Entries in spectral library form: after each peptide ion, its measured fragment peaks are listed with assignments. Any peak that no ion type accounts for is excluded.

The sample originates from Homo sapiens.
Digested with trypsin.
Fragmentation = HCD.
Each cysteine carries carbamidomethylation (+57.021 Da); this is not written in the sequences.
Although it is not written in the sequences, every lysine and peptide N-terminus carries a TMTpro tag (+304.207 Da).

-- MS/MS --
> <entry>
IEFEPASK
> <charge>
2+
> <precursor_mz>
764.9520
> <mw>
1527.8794
 ProductMz  abundance assignment
================================
   120.081        280 F immonium
   305.215        888 intact tag
   390.304        319         a1
   418.299        765         b1
   451.320       1000         y1
   538.351        299         y2
   547.342        427         b2
   694.410        247         b3
   706.442        915         y4
   817.474         87      y5-18
   823.450        495         b4
   835.487        104         y5
   965.529         93      y6-17
Posterior probability: 0.90

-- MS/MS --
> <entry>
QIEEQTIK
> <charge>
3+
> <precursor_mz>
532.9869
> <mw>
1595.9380
 ProductMz  abundance assignment
================================
   187.144        102 internal TI-28
   197.129         12 internal TI-18
   212.103         62 internal QT-18
   215.139         19 internal TI
   230.114         21 internal QT
   231.098         16 internal EE-28
   240.098        105 internal EQ-18
   241.082         96 internal EE-18
   243.134         28 internal IE
   258.108         42 internal EQ
   259.092         54 internal EE
   282.707         12       y2^2
   305.215         81 intact tag
   388.254         33    y4-18^2
   405.280         68         a1
   433.274        799         b1
   451.321       1000         y1
   518.363         86         a2
   529.332         34      b2-17
   546.358        538         b2
   564.405        348         y2
   647.400         53         a3
   665.453        206         y3
   675.400        547         b3
   775.497         12      y4-18
   786.430         18      b4-18
   793.511         17         y4
   804.442        283         b4
   932.502         71         b5
  1015.539         67      b6-18
  1033.551         22         b6
Posterior probability: 0.99

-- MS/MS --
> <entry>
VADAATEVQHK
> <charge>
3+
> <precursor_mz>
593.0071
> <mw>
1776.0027
 ProductMz  abundance assignment
================================
   110.071        997 H immonium
   187.071         62 internal AD
   203.103         34 internal TE-28
   213.087         59 internal TE-18
   228.134         40 internal VQ
   231.098        107 internal TE
   258.108         37 internal ADA
   266.125         29 internal QH
   294.694        376       y2^2
   305.216        222 intact tag
   350.210        220    y3-17^2
   376.290         63         a1
   404.285        243         b1
   451.322       1000         y1
   475.321        122         b2
   523.304         29       y6^2
   570.370         47      y2-18
   588.381        783         y2
   590.348        708         b3
   633.391         38         a4
   661.385        727         b4
   687.373         31      y10^2
   698.428        128      y3-18
   699.413        322      y3-17
   704.428         50         a5
   716.439        177         y3
   732.423        620         b5
   833.470        266         b6
   934.520         75         a7
   944.498        134      b7-18
   962.514        564         b7
  1033.587         31         a8
  1045.600         70         y6
  1061.581        167         b8
  1116.640         39         y7
  1189.641        101         b9
  1373.729         39        y10
Posterior probability: 0.99